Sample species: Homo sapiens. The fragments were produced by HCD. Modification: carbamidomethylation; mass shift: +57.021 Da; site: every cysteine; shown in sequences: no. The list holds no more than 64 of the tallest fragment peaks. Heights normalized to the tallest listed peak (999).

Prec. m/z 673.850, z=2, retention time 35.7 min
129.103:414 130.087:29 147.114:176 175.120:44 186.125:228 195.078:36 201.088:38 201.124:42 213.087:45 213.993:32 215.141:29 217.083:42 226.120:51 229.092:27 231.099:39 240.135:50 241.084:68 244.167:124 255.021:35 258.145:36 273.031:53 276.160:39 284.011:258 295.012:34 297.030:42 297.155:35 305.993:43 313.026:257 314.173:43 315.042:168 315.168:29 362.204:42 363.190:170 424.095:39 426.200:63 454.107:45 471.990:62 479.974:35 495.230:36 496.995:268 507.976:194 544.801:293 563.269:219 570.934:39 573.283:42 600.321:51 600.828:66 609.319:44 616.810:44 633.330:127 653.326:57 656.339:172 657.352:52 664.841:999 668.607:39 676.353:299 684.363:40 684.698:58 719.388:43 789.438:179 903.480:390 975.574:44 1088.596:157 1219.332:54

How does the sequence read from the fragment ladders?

The precursor sits at m/z 673.850 with charge 2+, so the neutral mass is 1345.685 Da.

The y series is read from the C-terminus and starts from water plus a proton (19.018):
y1 147.114: +128.096 = K
y2 276.160: +129.046 = maybe E
y3 363.190: +87.030 = S
y5 563.269: +200.079 = maybe A + E; order not shown
y6 676.353: +113.084 = L/I
y7 789.438: +113.085 = L/I
y8 903.480: +114.042 = N
y10 1088.596: +185.116 = maybe G + K; order not shown
From the last y ion to the intact peptide (MH+): 258.10 = maybe E + E

What the steps support is [258.10 Da][185.116 Da]NLL[200.079 Da]S[129.046 Da]K; they leave the rest open. Mass does not tell L from I, so L stands for either.

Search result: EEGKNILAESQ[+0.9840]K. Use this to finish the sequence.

Gap 258.10 -> EE (258.085)
Gap 185.116 -> GK (185.116)
Gap 200.079 -> AE (200.080)
Gap 129.046 -> Q[+0.9840] (129.043)
The whole peptide comes to 1345.673 Da, against 1345.685 measured.

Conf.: near certain
Matched peaks: y1 (147.114), y2 (276.160), y3 (363.190), y5 (563.269), y6 (676.353), y7 (789.438), y8 (903.480), y10 (1088.596), y10^2+ (544.801), y11^2+ (609.319), y1-H2O (129.103), y1-NH3 (130.087), y2-H2O (258.145), y11-H2O^2+ (600.321), b2-H2O (241.084), b4-H2O (426.200), b6-H2O (653.326), a2 (231.099), parent-H2O^2+ (664.841), internal-GK (186.125), internal-AE (201.088), internal-ES (217.083), internal-EGK-H2O (297.155), internal-LAE (314.173), internal-EGK (315.168), y11-H2O^2+ 13C (600.828)